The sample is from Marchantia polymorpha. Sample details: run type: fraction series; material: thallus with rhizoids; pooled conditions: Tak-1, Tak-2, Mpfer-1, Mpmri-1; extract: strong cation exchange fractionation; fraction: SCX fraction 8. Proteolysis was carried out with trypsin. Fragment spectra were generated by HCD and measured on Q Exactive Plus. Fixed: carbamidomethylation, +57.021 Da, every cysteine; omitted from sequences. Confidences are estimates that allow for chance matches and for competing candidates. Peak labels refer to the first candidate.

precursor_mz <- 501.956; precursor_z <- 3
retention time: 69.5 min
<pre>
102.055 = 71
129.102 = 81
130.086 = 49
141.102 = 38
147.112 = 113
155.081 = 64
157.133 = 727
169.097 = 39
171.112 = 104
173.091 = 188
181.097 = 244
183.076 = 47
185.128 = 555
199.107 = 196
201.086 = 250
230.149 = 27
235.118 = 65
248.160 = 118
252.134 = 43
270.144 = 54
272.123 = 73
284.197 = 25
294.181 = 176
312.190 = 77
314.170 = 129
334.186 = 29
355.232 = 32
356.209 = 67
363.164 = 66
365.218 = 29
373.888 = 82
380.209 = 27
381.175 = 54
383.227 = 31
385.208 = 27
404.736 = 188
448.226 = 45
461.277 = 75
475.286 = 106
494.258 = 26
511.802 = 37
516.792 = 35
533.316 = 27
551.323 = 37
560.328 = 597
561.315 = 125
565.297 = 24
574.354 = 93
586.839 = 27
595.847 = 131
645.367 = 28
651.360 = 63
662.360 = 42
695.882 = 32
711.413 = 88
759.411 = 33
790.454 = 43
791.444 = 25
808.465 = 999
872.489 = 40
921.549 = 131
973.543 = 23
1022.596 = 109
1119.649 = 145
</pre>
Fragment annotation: 147.112 (y1 +K), 248.160 (y2 +T), 475.286 (y4 +NI), 574.354 (y5 +V), 711.413 (y6 +H), 356.209 (y6++), 808.465 (y7 +P), 404.736 (y7++), 921.549 (y8 +L), 461.277 (y8++), 1022.596 (y9 +T), 511.802 (y9++), 1119.649 (y10 +P), 560.328 (y10++), 595.847 (y11++ +A), 695.882 (y13++ +AE), 185.128 (b2 +LA), 314.170 (b3 +E), 385.208 (b4 +A), 129.102 (y1-H2O), 130.086 (y1-NH3), 230.149 (y2-H2O), 790.454 (y7-H2O), 791.444 (y7-NH3), 551.323 (y10-H2O++), 586.839 (y11-H2O++), 651.360 (y12-H2O++), 565.297 (b6-H2O), 157.133 (a2), 141.102 (int. AP-CO), 169.097 (int. AP), 171.112 (int. PT-CO), 173.091 (int. AE-CO), 181.097 (int. PT-H2O), 183.076 (int. AE-H2O), 199.107 (int. PT), 201.086 (int. AE), 235.118 (int. PH), 252.134 (int. APT-H2O), 270.144 (int. APT), 272.123 (int. AEA), 294.181 (int. PTL-H2O), 312.190 (int. PTL), 334.186 (int. PHV), 383.227 (int. APTL), 448.226 (int. PHVN), 561.315 (int. PHVNI), 645.367 (int. PTLPHV), 662.360 (int. PHVNIT), 102.055 (imm. E)
Best hit: LAEAPTLPHVNITK (99%)
Theoretical neutral mass: 1502.8457 Da; Explained intensity: 92%; Bond coverage: 12 of 13; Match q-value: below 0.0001; Species: Marchantia polymorpha; Observed mass: 1502.846 Da; Residues whose order the peaks leave open: N11-I12